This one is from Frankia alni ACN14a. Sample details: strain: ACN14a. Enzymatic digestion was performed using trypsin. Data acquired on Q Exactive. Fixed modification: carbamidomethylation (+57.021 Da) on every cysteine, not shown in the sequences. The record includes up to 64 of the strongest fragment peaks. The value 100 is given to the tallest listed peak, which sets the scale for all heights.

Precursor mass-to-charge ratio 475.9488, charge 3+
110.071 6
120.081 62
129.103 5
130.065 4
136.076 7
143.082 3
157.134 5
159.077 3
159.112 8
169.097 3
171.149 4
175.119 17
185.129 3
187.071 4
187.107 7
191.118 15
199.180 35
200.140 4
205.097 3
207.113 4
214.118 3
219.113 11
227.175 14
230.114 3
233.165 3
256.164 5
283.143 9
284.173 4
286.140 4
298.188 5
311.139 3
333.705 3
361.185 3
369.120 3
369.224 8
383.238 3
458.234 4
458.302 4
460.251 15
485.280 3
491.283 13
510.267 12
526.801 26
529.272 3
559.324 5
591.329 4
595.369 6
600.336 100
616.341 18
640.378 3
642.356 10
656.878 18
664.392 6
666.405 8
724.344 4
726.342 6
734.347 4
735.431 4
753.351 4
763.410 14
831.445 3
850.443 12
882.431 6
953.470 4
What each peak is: y1 = 175.119, y3 = 369.224, y9++ = 491.283, y10++ = 526.801, y11++ = 600.336, y12++ = 656.878, b2 = 227.175, y6-NH3 = 664.392, y7-NH3 = 735.431, y11-H2O++ = 591.329, a2 = 199.180, TQ internal = 230.114, F immonium = 120.081
Rank 1: ILFATQAGVRPPR
Reliability: confident
Modifications: none; Molecular formula: C65H108N20O16; Monoisotopic mass: 1424.8252 Da; Mass error: -0.5 ppm; Matched intensity: 51%; Protein: GTPase Der (der, Q0RNI4); Species: Frankia alni; Precursor neutral mass: 1424.825 Da; Order not fixed by the main ion series: T5-R10
Probable co-eluting peptide: FAAALAGVTDPEHK [z=3] - b2 = 219.113, y2 = 284.173, b4 = 361.185, y4 = 510.267, y6 = 726.342, y8 = 882.431, y9 = 953.470